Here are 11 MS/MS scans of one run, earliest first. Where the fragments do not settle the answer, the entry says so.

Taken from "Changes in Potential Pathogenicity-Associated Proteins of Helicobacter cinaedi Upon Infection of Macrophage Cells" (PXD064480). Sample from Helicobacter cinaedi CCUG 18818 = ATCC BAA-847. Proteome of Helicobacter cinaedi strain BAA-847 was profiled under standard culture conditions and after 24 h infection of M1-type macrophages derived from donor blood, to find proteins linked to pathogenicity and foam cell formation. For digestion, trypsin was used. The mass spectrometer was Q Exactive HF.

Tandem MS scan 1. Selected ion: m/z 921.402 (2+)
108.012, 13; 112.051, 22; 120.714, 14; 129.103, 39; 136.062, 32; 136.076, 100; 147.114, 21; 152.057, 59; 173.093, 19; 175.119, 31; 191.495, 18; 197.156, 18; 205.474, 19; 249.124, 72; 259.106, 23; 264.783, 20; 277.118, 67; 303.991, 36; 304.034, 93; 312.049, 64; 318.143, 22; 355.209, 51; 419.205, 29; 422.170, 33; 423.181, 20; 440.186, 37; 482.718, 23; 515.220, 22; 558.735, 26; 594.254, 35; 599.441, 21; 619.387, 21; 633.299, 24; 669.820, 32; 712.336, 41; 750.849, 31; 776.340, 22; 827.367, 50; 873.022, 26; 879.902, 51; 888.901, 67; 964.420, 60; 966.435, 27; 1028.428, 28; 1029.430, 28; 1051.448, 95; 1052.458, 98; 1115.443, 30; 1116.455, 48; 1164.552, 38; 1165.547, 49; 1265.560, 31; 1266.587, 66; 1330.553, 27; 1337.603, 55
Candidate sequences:
1. EFYATLSHDNNEPM[Oxidation]R selected as M+2 [99%]
Chemical formula: C78H114N22O28S | Organism: Helicobacter cinaedi | Precursor neutral mass: 1840.789 Da (M+2 peak) | Order not shown by the fragments: E1-F2, A4-L6, H8-D9, N10-E12, P13-M14
Fragment assignments:
136.08,immonium Y
175.12,y1+
249.12,a2+
259.11,b2-H2O+
277.12,b2+
355.21,y3-CH4SO+
419.21,y3+
422.17,b3-H2O+
440.19,b3+
594.25,b5-H2O+
712.34,y6-CH4SO+
776.34,y6+
827.37,y7-CH4SO+
964.42,y8-CH4SO+
1028.43,y8+
1029.43,y8+ M+1
1115.44,y9+
1116.46,y9+ M+1

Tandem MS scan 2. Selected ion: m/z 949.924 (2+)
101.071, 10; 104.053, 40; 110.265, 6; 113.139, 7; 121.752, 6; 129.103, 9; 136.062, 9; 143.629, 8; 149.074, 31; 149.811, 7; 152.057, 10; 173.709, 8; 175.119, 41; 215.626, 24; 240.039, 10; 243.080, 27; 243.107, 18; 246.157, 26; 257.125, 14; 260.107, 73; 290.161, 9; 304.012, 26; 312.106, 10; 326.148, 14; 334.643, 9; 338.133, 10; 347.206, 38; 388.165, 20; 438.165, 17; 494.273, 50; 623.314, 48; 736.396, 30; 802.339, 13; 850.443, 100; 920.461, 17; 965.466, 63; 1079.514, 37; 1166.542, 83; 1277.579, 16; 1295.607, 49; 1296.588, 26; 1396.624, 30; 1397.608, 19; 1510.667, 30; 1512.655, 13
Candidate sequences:
1. MQQNTESNN[Deamidated]NIEFTAR selected as M+1 [85%]
2. something else [15%]
Chemical formula: C76H120N24O31S | Organism: Helicobacter cinaedi | Precursor neutral mass: 1897.833 Da (M+1 peak) | Order not shown by the fragments: M1-Q2, T5-E6
Fragment assignments:
101.07,immonium Q
104.05,immonium M
175.12,y1+
243.08,b2-NH3+
243.11,QN internal
246.16,y2+
257.13,QQ internal
260.11,b2+
347.21,y3+
388.17,b3+
494.27,y4+
623.31,y5+
736.40,y6+
850.44,y7+
965.47,y8+
1079.51,y9+
1166.54,y10+
1277.58,y11-H2O+
1396.62,y12+
1510.67,y13+

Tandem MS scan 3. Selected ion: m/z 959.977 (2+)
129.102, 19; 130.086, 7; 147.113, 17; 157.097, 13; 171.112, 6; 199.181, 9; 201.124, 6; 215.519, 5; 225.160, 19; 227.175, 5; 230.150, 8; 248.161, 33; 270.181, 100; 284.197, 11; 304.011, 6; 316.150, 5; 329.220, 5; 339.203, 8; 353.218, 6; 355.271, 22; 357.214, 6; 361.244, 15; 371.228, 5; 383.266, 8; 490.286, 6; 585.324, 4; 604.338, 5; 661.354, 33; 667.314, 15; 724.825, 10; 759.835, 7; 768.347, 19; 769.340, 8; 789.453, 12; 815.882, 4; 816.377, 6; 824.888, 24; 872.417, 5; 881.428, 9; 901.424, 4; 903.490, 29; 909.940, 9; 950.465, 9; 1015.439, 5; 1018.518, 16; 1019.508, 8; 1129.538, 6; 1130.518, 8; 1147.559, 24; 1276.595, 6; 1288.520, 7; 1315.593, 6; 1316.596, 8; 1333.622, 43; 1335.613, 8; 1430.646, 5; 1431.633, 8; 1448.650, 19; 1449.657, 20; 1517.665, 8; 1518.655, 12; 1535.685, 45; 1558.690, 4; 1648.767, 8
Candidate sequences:
1. VGLLSN[Deamidated]GEEDNKGNELTK selected as M+1 [90%]
Chemical formula: C79H132N22O33 | Organism: Helicobacter cinaedi | Precursor neutral mass: 1917.939 Da (M+1 peak) | Order not shown by the fragments: G13-N14
Fragment assignments:
129.10,a2+
130.09,y1-NH3+
147.11,y1+
157.10,b2+
171.11,GL internal
199.18,LL-CO internal
201.12,LS internal
227.18,LL internal
230.15,y2-H2O+
248.16,y2+
270.18,b3+
284.20,GLL internal
316.15,LSN[Deamidated] internal
355.27,a4+
361.24,y3+
371.23,GLLS internal
383.27,b4+
490.29,y4+
585.32,b6+
661.35,y6+
667.31,y12++
724.83,y13++
759.84,y14-NH3++
768.35,y14++
789.45,y7+
815.88,y15-H2O++
816.38,y15-NH3++
824.89,y15++
872.42,y16-H2O++
881.43,y16++
901.42,y17-NH3++
903.49,y8+
909.94,y17++
950.47,prec-H2O++
1018.52,y9+
1129.54,y10-H2O+
1147.56,y10+
1276.60,y11+
1316.60,y12-NH3+
1333.62,y12+
1430.65,y13-H2O+
1431.63,y13-NH3+
1448.65,y13+
1449.66,y13+ M+1
1517.67,y14-H2O+
1518.66,y14-NH3+
1535.69,y14+
1648.77,y15+

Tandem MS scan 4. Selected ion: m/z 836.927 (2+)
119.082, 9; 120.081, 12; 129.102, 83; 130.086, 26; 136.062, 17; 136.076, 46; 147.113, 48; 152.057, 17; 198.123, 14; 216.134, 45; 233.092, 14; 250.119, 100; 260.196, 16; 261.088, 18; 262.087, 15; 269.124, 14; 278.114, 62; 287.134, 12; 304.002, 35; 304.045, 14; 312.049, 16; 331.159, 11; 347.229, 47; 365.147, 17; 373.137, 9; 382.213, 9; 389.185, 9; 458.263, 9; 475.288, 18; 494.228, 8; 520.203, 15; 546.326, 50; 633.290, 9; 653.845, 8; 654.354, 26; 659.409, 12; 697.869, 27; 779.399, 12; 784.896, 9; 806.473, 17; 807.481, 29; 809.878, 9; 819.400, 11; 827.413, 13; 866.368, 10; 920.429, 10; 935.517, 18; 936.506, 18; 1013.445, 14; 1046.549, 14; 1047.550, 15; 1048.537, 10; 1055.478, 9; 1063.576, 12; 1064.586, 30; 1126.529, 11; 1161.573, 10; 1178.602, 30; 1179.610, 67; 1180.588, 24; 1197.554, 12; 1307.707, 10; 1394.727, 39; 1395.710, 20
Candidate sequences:
1. NYSKDQEFIAQSIK selected as M+2 [99%]
Chemical formula: C74H115N19O25 | Precursor neutral mass: 1671.839 Da (M+2 peak) | Order not shown by the fragments: N1-Y2
Fragment assignments:
120.08,immonium F
129.10,y1-H2O+
130.09,y1-NH3+
136.08,immonium Y
147.11,y1+
198.12,SK-H2O internal
216.13,SK internal
250.12,a2+
260.20,y2+
261.09,b2-NH3+
269.12,AQS-H2O internal
278.11,b2+
287.13,AQS internal
331.16,SKD internal
347.23,y3+
365.15,b3+
373.14,DQE internal
458.26,y4-NH3+
475.29,y4+
494.23,YSKD internal
520.20,DQEF internal
546.33,y5+
659.41,y6+
806.47,y7+
807.48,y7+ M+1
827.41,prec-NH3++
935.52,y8+
1046.55,y9-NH3+
1047.55,y9-NH3+ M+1
1063.58,y9+
1064.59,y9+ M+1
1161.57,y10-NH3+
1178.60,y10+
1179.61,y10+ M+1

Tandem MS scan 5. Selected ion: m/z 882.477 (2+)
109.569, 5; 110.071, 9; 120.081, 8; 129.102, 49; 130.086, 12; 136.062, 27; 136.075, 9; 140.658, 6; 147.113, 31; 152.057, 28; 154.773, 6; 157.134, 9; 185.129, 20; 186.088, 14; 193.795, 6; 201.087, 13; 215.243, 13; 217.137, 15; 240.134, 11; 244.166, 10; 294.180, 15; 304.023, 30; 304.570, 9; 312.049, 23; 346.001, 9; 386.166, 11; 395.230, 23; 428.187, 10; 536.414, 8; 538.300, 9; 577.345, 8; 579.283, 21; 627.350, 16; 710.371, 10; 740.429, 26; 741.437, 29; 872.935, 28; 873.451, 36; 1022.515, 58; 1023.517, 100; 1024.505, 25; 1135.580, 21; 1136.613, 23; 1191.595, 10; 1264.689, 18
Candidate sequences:
1. IAEGQKLPSQDSITFK selected as M+2 [90%]
Chemical formula: C78H128N20O26 | Organism: Helicobacter cinaedi | Precursor neutral mass: 1762.939 Da (M+2 peak) | Order not shown by the fragments: I1-A2, E3-K6, P8-Q10, D11-I13
Fragment assignments:
120.08,immonium F
129.10,y1-H2O+
130.09,y1-NH3+
147.11,y1+
157.13,a2+
185.13,b2+
294.18,y2+
386.17,AEGQ internal
395.23,y3+
577.35,y5-H2O+
627.35,b6+
710.37,y6+
740.43,b7+
741.44,b7+ M+1
1022.52,y9+
1023.52,y9+ M+1
1135.58,y10+

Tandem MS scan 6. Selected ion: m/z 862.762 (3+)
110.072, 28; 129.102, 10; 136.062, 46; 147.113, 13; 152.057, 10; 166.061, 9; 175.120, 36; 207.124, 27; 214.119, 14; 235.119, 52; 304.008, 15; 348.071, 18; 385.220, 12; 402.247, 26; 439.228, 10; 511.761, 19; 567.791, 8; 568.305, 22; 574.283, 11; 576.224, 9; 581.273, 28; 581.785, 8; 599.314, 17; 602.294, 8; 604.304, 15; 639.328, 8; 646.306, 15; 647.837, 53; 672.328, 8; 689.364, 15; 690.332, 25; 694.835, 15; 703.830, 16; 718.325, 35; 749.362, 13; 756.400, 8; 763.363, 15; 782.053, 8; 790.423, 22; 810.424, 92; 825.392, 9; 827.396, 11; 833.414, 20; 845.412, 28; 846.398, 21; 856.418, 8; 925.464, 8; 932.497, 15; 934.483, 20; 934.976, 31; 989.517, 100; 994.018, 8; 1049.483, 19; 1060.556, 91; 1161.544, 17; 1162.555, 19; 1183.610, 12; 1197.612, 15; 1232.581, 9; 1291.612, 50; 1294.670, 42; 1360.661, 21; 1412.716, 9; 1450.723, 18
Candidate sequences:
1. IESHNHPSFIEPHAGAATGVGGIMR selected as M+1 [99%]
Chemical formula: C112H173N35O34S | Organism: Helicobacter cinaedi | Precursor neutral mass: 2585.264 Da (M+1 peak) | Order not shown by the fragments: I1-N5, P7-F9, T18-M24
Fragment assignments:
110.07,immonium H
175.12,y1+
207.12,HP-CO internal
214.12,GVG internal
235.12,HP internal
574.28,PSFIE internal
581.27,b5+
581.79,b10++
599.31,y13++
639.33,y14-NH3++
646.31,b11++
647.84,y14++
690.33,a6+
694.84,b12++
718.33,b6+
763.36,b13++
790.42,y8+
827.40,b15++
856.42,prec-H2O+++
925.46,y19-H2O++
932.50,y10+
934.48,y19++
989.52,y11+
1049.48,b9+
1060.56,y12+
1162.56,b10+
1197.61,y13+
1291.61,b11+
1294.67,y14+

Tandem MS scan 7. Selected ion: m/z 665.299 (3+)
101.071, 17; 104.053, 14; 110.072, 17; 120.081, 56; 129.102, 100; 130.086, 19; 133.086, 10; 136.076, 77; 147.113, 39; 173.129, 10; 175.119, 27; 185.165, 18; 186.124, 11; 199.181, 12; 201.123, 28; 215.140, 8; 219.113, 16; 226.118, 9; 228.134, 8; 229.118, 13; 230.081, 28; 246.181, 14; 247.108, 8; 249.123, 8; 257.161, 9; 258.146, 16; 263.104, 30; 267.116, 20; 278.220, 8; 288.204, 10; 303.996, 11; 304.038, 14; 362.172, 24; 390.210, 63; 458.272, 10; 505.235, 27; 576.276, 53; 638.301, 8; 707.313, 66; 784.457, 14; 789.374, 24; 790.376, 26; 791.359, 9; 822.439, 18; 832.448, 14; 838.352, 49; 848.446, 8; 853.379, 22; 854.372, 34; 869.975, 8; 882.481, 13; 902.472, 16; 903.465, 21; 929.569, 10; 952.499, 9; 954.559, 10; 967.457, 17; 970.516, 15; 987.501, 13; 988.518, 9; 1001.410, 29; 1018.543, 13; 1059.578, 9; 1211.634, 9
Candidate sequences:
1. TDKQGFN[Deamidated]SIYMMADSGAR selected as M+1 [70%]
2. TDKQ[Deamidated]GFNSIYMMADSGAR selected as M+1 [15%]
3. something else [15%]
Organism: Helicobacter cinaedi | Precursor neutral mass: 1992.875 Da (M+1 peak)
Fragment assignments, taking the likeliest candidate:
101.07,immonium Q
104.05,immonium M
120.08,immonium F
136.08,immonium Y
175.12,y1+
390.21,y4+
505.24,y5+
576.28,y6+
707.31,y7+
838.35,y8+
1001.41,y9+

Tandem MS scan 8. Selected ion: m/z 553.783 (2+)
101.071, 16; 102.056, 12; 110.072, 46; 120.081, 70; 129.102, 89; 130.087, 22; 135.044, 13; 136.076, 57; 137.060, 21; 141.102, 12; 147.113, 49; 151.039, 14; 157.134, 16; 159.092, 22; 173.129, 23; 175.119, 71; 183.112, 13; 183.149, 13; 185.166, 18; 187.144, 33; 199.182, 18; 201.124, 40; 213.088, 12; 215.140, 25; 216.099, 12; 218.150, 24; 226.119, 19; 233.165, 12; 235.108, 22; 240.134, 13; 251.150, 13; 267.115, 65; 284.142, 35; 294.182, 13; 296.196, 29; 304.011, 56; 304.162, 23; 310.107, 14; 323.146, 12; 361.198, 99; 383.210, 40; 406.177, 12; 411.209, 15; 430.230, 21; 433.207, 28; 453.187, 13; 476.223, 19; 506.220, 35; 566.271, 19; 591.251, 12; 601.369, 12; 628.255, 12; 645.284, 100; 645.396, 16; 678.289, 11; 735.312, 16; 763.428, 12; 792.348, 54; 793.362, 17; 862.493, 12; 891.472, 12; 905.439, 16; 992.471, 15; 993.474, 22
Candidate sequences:
1. LSIFPDEER selected as M+1 [99%]
Chemical formula: C49H76N12O17 | Precursor neutral mass: 1105.551 Da (M+1 peak) | Order not shown by the fragments: P5-D6
Fragment assignments:
102.06,immonium E
120.08,immonium F
173.13,a2+
175.12,y1+
183.11,b2-H2O+
201.12,b2+
296.20,b3-H2O+
304.16,y2+
323.15,y5++
433.21,y3+
628.26,y5-NH3+
645.28,y5+
792.35,y6+
905.44,y7+
992.47,y8+
993.47,y8+ M+1

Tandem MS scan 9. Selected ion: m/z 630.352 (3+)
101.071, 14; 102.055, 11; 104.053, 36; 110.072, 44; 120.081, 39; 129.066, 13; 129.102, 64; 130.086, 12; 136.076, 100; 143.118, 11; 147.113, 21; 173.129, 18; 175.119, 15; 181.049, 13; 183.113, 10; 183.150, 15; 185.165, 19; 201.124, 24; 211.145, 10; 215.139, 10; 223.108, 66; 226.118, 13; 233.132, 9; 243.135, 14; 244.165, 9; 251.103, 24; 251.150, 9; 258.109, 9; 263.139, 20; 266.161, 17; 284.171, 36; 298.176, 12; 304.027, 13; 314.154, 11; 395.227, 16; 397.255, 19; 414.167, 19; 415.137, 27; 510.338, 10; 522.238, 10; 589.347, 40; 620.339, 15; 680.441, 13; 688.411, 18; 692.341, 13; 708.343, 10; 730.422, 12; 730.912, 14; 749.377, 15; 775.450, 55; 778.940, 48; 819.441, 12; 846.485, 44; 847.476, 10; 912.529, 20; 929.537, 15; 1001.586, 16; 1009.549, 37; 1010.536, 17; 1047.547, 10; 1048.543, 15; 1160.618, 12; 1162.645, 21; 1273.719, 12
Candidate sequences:
1. ISMPPLSPQEQAVILHK selected as M+1 [99%]
Chemical formula: C85H142N22O24S | Organism: Helicobacter cinaedi | Precursor neutral mass: 1888.034 Da (M+1 peak) | Order not shown by the fragments: I1-S2, P5-S7, P8-Q11, A12-V13
Fragment assignments:
101.07,immonium Q
102.06,immonium E
104.05,immonium M
110.07,immonium H
129.10,y1-H2O+
130.09,y1-NH3+
147.11,y1+
173.13,a2+
183.11,b2-H2O+
201.12,b2+
266.16,y2-H2O+
284.17,y2+
298.18,PLS internal
314.15,b3-H2O+
395.23,PPLS internal
397.26,y3+
510.34,y4+
620.34,PPLSPQ internal
680.44,y6+
730.42,y13++
778.94,y14++
1162.65,y10+

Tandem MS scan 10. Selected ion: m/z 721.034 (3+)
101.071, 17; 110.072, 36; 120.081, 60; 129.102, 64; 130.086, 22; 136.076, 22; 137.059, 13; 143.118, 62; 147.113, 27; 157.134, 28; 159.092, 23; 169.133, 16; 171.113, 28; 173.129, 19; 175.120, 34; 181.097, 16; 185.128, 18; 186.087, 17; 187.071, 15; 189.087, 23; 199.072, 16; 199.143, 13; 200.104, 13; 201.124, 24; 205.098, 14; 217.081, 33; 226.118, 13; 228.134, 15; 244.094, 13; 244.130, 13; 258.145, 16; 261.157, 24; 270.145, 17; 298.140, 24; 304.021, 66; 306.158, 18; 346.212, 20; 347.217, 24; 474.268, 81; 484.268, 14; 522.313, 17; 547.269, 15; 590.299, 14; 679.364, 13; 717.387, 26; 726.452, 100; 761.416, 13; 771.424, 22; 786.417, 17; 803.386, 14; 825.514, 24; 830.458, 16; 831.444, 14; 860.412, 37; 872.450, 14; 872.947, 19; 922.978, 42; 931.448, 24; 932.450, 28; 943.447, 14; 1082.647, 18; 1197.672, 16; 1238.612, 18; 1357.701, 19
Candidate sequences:
1. DTVTGDTLC[Carbamidomethyl]DEKVPVILER selected as M+1 [99%]
Chemical formula: C91H154N24O34S | Organism: Helicobacter cinaedi | Precursor neutral mass: 2160.080 Da (M+1 peak) | Order not shown by the fragments: D1-T2, G5-D6, T7-L8, E11-K12, P14-E18
Fragment assignments:
175.12,y1+
189.09,a2+
199.07,b2-H2O+
217.08,b2+
258.15,VTG internal
298.14,b3-H2O+
679.36,y11++
726.45,y6+
786.42,y13++
803.39,b8+
825.51,y7+
872.45,y15++
872.95,y15++ M+1
922.98,y16++
1082.65,y9+
1197.67,y10+
1357.70,y11+

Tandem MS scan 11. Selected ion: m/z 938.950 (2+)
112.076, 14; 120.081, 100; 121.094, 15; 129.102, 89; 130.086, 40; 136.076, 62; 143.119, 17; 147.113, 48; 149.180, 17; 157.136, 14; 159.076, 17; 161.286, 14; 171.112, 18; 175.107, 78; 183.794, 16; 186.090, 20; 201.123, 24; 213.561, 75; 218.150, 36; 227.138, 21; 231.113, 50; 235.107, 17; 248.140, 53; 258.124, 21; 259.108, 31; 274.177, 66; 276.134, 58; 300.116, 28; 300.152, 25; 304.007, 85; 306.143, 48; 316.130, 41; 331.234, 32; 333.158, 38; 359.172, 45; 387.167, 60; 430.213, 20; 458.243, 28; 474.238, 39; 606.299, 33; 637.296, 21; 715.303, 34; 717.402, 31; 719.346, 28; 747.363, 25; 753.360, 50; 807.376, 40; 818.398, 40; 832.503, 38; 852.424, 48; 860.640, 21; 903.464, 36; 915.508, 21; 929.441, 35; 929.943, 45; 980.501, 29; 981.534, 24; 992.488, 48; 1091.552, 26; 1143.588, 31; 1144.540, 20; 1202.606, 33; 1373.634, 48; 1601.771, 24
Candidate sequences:
1. QFGAVDDYKVFC[Carbamidomethyl]DLAK selected as M+1 [99%]
Chemical formula: C85H126N20O26S | Organism: Helicobacter cinaedi | Precursor neutral mass: 1875.885 Da (M+1 peak) | Order not shown by the fragments: Q1-F2, A4-V5, Y8-K9, F11-D13
Fragment assignments:
120.08,immonium F
129.10,y1-H2O+
130.09,y1-NH3+
136.08,immonium Y
143.12,AV-CO internal
147.11,y1+
171.11,AV internal
201.12,y2-NH3+
218.15,y2+
248.14,a2+
258.12,b2-H2O+
259.11,b2-NH3+
276.13,b2+
316.13,b3-NH3+
331.23,y3+
333.16,b3+
387.17,b4-NH3+
715.30,b7-H2O+
753.36,y6+
852.42,y7+
929.44,prec-H2O++
929.94,prec-NH3++
1143.59,y9+
1373.63,y11+